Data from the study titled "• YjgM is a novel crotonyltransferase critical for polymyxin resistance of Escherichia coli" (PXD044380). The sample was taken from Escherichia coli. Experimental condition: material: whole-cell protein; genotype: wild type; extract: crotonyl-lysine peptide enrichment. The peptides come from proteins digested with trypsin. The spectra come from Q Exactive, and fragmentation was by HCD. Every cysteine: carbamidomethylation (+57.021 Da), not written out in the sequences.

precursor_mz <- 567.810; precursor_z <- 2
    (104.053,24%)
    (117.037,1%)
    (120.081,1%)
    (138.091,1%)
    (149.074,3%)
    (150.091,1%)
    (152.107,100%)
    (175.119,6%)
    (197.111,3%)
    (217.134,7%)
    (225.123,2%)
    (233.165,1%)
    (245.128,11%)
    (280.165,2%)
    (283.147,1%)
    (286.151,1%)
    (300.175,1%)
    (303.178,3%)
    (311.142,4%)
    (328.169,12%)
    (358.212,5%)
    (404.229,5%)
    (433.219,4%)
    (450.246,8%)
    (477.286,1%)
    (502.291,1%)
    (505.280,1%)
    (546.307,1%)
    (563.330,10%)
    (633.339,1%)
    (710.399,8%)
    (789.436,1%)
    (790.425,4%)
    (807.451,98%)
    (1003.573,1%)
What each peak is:
104.05: M immonium
120.08: F immonium
175.12: y1
217.13: internal PF-CO
245.13: internal PF
286.15: y3-NH3
300.18: a2
303.18: y3
311.14: b2-NH3
328.17: b2
358.21: internal PFI
404.23: y7²⁺
433.22: y4-NH3
450.25: y4
502.29: y8²⁺
505.28: internal PFIF
546.31: y5-NH3
563.33: y5
633.34: internal PFIFGA
710.40: y6
790.43: y7-NH3
807.45: y7
1003.57: y8
Best hit: MK(+68.03)PFIFGAR
Assignment confidence: 99%
Modified residues: crotonylation on K2 | Formula: C55H83N13O11S | Share of listed intensity explained: 65% | Bond coverage: 7 of 8 | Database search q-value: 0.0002 | Precursor neutral mass: 1133.605 Da